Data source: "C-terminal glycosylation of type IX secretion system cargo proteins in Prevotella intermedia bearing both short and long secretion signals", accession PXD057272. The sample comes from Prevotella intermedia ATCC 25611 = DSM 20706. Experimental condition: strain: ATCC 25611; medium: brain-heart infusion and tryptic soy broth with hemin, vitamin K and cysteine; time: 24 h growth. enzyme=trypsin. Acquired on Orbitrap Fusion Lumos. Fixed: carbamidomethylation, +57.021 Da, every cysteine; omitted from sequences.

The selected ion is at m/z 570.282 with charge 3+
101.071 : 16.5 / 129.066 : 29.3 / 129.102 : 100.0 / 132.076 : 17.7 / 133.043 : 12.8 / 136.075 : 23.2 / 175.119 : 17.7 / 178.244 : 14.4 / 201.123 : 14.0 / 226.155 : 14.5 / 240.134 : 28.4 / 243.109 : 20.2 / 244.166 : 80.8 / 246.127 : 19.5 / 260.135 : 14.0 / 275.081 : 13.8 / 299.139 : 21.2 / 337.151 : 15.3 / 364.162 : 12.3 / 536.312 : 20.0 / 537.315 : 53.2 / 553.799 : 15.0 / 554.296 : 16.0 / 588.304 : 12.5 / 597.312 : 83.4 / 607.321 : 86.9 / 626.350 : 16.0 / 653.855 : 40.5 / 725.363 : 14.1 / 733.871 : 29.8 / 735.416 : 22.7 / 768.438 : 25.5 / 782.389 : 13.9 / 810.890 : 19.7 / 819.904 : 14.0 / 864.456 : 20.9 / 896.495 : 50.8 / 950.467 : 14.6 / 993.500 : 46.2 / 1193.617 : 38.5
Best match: AGNCLSIEEKPEHPK - 99%
Mods: only the fixed ones; Monoisotopic mass: 1707.8250 Da; Explained intensity: 67%; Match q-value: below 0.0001; Measured neutral mass: 1707.824 Da
Peaks accounted for: 244.17 is y2 +PK; 607.32 is y5 +PEH; 735.42 is y6 +K; 864.46 is y7 +E; 993.50 is y8 +E; 553.80 is y9++ +I; 1193.62 is y10 +S; 597.31 is y10++; 653.86 is y11++ +L; 733.87 is y12++ +C; 129.07 is b2 +AG; 243.11 is b3 +N; 129.10 is y1-H2O; 226.16 is y2-H2O; 588.30 is y10-H2O++; 725.36 is y12-NH3++; 810.89 is y14-NH3++; 101.07 is a2; 201.12 is internal LS; 275.08 is internal NC; 364.16 is internal PEH; 133.04 is immonium C(cam); 554.30 is y9++ iso1